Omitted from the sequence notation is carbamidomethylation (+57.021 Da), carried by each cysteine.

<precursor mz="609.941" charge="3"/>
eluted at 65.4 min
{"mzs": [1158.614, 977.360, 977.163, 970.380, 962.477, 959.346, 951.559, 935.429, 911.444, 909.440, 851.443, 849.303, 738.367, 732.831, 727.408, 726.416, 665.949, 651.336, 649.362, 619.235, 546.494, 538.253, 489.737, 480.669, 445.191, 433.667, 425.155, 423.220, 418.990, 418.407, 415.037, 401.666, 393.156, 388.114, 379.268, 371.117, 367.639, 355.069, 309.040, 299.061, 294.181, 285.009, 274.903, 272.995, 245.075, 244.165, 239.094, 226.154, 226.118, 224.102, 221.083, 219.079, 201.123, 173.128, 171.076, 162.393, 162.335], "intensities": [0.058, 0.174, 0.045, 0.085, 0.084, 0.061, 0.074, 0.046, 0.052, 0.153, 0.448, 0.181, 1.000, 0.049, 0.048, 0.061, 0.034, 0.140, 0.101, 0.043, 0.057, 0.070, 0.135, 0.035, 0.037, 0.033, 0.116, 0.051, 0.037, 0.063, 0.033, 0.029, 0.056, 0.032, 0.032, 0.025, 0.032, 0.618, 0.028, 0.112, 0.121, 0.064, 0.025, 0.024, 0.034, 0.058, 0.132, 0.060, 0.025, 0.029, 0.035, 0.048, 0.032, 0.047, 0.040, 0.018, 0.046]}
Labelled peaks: {"y2 +FK": 294.18, "y3 +E": 423.22, "y4 +D": 538.25, "y5 +L": 651.34, "y6 +S": 738.37, "y7 +I": 851.44, "b6++": 367.64, "b7 +D": 849.30, "b7++": 425.16, "b8 +Q": 977.36, "y8-NH3": 962.48, "b8-H2O": 959.35, "b8-NH3++": 480.67, "IS-CO internal": 173.13, "IS internal": 201.12, "DE internal": 245.08, "SLDE internal": 445.19}
Proposed sequence: M[+15.9949]DKNNDDQISLDEFK
Certainty: confident, 99%
Not ruled out: none found
Chemical formula: C75H118N20O31S; Theoretical neutral mass: 1826.7993 Da; Explained intensity: 49%; Source protein: Visinin-like protein 1 (LOC113117716, A0A6P6R9G7); Protein positions: 158-172; Measured neutral mass: 1826.801 Da; Residues the ladder does not order: M1-D6, F14-K15

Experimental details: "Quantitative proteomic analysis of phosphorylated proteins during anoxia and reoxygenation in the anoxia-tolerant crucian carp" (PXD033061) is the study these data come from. The biological source of the sample is Carassius carassius. Proteolysis: trypsin. For these measurements the instrument was Q Exactive.